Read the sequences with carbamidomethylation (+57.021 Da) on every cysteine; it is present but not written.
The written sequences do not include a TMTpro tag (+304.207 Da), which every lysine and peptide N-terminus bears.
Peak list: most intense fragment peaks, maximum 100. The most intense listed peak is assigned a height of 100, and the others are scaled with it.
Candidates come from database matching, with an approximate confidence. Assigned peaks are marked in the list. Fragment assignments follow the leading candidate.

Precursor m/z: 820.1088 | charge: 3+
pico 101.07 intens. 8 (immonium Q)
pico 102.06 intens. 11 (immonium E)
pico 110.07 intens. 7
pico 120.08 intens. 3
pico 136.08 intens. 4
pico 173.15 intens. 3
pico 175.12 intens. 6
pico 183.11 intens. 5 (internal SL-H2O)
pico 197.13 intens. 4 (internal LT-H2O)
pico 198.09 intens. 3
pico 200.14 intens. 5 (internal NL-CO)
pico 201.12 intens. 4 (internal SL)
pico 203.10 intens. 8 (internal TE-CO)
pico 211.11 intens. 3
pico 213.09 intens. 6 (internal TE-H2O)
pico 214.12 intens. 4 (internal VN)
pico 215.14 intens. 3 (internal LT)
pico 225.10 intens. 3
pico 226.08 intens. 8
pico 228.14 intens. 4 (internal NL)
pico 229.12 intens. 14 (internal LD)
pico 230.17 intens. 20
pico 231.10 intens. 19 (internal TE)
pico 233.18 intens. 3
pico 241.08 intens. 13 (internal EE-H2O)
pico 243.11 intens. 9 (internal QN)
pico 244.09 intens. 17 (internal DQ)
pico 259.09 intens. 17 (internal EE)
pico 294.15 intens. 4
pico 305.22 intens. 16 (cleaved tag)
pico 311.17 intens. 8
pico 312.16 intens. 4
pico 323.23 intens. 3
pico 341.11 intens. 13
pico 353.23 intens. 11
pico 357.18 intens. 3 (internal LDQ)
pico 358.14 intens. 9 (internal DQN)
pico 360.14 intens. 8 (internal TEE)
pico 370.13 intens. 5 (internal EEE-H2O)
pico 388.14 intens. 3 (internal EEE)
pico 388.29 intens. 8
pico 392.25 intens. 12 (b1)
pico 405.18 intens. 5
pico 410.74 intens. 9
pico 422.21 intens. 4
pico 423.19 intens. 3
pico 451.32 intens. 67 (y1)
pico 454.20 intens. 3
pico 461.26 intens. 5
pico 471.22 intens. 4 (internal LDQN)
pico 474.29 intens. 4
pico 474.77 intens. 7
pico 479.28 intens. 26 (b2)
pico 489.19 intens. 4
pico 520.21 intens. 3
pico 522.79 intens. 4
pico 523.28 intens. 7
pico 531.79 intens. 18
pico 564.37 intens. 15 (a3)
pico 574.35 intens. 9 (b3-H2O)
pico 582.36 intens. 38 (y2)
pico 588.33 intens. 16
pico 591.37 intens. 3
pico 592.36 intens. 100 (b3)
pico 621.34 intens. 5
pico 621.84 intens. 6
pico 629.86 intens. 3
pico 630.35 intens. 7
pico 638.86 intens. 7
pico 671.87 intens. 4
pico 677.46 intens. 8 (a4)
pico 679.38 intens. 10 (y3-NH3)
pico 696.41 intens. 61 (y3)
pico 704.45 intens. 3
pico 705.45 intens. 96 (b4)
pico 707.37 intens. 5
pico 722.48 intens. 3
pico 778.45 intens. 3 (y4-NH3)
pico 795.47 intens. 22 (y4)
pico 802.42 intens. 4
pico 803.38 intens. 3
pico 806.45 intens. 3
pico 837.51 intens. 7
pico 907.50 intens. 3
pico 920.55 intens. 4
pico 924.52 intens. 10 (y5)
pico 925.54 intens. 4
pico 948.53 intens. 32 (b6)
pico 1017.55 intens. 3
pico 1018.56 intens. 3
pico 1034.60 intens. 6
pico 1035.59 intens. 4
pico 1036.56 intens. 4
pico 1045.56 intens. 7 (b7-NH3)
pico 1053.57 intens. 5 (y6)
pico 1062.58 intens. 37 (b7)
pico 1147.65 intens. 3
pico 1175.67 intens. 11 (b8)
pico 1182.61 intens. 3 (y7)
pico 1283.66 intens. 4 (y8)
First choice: SSLLDQNLTEEEVNMK, near certain, 99%
PTMs: only the fixed ones; Share of listed intensity explained: 72%; Cleavages seen: 14 of 15; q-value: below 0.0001; Precursor neutral mass: 2457.305 Da; Stretches of unproven order: D5-Q6

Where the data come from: Species of origin: Mus musculus. The sample: material: medial prefrontal cortex. Proteins were proteolysed with trypsin. Source instrument: Orbitrap Fusion Lumos.